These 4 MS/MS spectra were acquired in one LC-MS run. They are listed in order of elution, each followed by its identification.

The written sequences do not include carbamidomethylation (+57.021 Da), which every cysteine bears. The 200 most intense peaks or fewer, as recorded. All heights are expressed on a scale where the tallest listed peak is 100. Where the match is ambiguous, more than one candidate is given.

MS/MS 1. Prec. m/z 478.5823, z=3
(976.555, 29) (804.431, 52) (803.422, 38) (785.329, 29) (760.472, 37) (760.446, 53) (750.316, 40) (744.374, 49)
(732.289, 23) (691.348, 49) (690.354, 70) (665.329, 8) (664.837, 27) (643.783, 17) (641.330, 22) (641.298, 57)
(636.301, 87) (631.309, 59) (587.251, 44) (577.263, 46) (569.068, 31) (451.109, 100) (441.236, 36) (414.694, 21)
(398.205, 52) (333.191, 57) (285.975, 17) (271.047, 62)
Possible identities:
1. NKESTALLDEWK (probable, 90%)
Neutral mass: 1432.725 Da
Fragment annotation:
- 690.354: y5
- 631.309: b6
- 333.191: y2
- 744.374: b7
- 577.263: y4
- 803.422: y6

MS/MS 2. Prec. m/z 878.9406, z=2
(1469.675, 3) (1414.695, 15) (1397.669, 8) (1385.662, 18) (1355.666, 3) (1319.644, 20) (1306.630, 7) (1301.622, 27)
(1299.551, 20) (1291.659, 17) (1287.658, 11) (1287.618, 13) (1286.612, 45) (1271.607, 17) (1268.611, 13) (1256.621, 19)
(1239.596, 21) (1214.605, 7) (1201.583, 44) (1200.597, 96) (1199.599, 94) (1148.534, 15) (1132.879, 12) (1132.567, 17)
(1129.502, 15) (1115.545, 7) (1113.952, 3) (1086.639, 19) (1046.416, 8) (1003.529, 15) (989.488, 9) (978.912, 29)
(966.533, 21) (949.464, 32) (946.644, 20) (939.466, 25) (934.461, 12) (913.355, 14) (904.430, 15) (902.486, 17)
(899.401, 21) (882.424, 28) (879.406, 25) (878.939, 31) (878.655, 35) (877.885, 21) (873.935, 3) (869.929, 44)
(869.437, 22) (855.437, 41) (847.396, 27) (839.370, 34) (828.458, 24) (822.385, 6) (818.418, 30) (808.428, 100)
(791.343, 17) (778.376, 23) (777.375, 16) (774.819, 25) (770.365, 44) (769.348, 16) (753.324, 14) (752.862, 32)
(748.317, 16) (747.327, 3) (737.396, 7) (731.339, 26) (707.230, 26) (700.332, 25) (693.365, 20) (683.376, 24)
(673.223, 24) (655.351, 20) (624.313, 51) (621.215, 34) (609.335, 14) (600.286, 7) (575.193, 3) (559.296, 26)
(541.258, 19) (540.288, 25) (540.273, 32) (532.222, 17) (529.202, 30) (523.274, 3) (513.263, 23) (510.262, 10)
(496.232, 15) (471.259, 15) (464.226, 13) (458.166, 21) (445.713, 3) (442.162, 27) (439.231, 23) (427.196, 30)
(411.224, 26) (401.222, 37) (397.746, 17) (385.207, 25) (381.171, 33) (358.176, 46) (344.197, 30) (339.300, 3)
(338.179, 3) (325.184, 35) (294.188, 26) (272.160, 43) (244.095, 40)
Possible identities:
1. SLAAQSPYMAQVATYR (confident, 99%)
From protein: Uncharacterized protein (CHLRE_01g015850v5, A8HPK6) | Taxon: Chlamydomonas reinhardtii | Neutral mass: 1755.867 Da
Fragment annotation:
- 808.428: y7
- 1200.597: y10 iso1
- 1199.599: y10
- 1286.612: y11
- 770.365: y14-NH3++
- 869.929: p-H2O++
- 272.160: b3
- 325.184: b4-H2O
- 540.273: b6-H2O
- 878.939: p++
- 818.418: b8
- 1301.622: b13-NH3
- 939.466: y8
- 439.231: y3
- 655.351: b7
- 541.258: b6-NH3
- 471.259: b5
- 1148.534: b11
- 1414.695: y12
- 609.335: y5
- 1268.611: y11-H2O
- 1287.618: y11 iso1
- 510.262: y4
- 1397.669: y12-NH3
- 600.286: y10++
- 737.396: y6
- 338.179: y2

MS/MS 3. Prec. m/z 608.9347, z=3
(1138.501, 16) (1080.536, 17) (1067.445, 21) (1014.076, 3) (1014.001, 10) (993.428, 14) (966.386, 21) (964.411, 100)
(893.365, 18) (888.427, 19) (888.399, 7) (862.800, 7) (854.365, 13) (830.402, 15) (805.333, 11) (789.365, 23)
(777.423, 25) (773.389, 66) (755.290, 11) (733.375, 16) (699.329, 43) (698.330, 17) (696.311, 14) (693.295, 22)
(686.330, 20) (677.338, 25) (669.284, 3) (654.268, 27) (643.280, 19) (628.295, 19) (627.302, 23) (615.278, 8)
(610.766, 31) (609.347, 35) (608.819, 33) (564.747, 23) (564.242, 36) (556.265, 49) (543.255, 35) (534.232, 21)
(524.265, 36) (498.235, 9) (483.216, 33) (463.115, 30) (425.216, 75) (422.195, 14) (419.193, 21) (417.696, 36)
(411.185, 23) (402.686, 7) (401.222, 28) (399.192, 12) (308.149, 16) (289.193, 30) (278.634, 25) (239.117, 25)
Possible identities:
1. FQEELDAMYAAMPATH (probable, 90%)
Neutral mass: 1823.782 Da
Fragment annotation:
- 964.411: b8
- 425.216: y4
- 556.265: y5
- 239.117: y2-H2O
- 278.634: y5++
- 627.302: y6
- 534.232: b4
- 698.330: y7
- 422.195: y8-H2O++

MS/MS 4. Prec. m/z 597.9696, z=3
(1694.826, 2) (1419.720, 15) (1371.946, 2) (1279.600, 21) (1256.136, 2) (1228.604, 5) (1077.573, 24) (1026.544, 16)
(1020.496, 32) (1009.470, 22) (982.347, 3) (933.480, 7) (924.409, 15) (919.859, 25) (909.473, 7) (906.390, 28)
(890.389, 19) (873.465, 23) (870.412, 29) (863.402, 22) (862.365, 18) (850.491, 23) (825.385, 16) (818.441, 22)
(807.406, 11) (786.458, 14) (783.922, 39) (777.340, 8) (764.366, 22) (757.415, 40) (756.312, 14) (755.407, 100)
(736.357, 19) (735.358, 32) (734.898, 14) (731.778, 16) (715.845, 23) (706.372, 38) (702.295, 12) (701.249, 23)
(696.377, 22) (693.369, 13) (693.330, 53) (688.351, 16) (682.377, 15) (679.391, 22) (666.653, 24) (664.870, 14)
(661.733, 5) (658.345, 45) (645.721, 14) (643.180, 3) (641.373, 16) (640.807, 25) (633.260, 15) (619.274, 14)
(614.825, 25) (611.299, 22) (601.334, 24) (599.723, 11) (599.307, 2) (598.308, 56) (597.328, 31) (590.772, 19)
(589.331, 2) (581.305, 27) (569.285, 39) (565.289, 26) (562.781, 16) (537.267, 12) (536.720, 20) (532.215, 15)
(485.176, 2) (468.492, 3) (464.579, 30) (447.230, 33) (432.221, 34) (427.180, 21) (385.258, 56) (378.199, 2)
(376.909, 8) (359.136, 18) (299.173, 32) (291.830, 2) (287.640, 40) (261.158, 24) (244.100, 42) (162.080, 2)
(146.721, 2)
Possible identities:
1. IFDQDFGTLPGTDLPR (confident, 99%)
Neutral mass: 1790.887 Da
Fragment annotation:
- 755.407: y7
- 385.258: y3
- 658.345: y6
- 906.390: b8-H2O
- 601.334: y5
- 261.158: b2
- 850.491: y8-H2O
- 1026.544: y10
- 924.409: b8
- 619.274: b5
- 378.199: y7++

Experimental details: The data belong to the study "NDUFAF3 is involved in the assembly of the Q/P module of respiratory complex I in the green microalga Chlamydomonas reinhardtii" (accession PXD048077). The sample was sourced from Chlamydomonas reinhardtii. The study asks how mitochondrial complex I, including the ferredoxin bridge and carbonic anhydrase domain, is assembled in Chlamydomonas reinhardtii, focusing on the assembly factor NDUFAF3. Mitochondria from a strain with C-terminally 3xFLAG-tagged NDUFAF3 were used for anti-FLAG immunoprecipitations, compared with wild-type mitochondria. Protein G immunoprecipitations with or without TYKY antibodies were also run, and interacting proteins were identified by mass spectrometry. Recorded for this sample: material: purified mitochondria; extract: immunoprecipitation eluate. Protease for the digest: trypsin. Instrument of acquisition: Q Exactive.